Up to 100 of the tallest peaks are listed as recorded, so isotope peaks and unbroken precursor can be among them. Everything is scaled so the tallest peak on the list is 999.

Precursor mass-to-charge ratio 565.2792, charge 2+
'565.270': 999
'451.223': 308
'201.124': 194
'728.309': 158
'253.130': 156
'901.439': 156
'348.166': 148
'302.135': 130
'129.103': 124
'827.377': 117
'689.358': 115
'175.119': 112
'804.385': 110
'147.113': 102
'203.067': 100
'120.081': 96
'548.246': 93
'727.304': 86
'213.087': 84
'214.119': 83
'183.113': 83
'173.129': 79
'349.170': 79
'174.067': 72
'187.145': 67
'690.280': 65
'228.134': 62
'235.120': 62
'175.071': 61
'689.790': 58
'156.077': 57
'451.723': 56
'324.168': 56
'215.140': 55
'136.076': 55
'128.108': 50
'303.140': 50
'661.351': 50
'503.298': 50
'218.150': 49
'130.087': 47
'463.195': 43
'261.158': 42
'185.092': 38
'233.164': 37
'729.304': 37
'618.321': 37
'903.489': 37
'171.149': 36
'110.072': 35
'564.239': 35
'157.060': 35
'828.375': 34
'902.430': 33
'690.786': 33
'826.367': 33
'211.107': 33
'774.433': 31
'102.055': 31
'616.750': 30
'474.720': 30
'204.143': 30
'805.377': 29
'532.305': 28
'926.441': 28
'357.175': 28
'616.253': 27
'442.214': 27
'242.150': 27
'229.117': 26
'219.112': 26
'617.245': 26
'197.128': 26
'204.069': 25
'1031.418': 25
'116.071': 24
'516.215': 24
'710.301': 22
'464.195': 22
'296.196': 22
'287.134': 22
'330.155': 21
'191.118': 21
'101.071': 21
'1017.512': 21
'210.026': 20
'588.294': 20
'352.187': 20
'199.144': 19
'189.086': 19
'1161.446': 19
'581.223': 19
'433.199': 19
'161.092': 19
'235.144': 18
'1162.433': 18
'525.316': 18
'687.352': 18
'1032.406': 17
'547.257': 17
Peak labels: 451.223 y8(2+) | 201.124 a2 | 901.439 y8 | 827.377 b8 | 689.358 y6 | 175.119 y1 | 804.385 y7 | 451.723 y8(2+)+i | 503.298 y4 | 618.321 y5 | 828.375 b8+i | 211.107 b2-H2O | 102.055 a1 | 442.214 y8-H2O(2+) | 229.117 b2 | 101.071 immonium Q
Top hit: EVPDADSLQR (confident)
Formula: C46H76N14O19
Calculated monoisotopic mass: 1128.5411 Da
Mass error: +2.4 ppm
Intensity explained: 23%
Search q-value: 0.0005
Protein match: Xin actin-binding repeat-containing protein 2 (XIRP2, A4UGR9)
Precursor neutral mass: 1128.544 Da
Stretches of unproven order: E1-V2, S7-L8
Probably co-isolated: LNEIEGTLNK, charge 2, m/z 565.81; its peaks: 147.113 y1 | 228.134 b2 | 261.158 y2 | 357.175 b3 | 532.305 y5 | 661.351 y6 | 774.433 y7

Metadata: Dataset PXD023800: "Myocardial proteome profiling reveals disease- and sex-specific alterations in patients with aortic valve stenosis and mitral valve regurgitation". Sample source (organism): Homo sapiens. Sample conditions: run type: pooled QC; method: Q Exactive HF-X, label-free data-dependent acquisition, unfractionated. Enzyme used for proteolysis: trypsin. How were the ions fragmented? By HCD.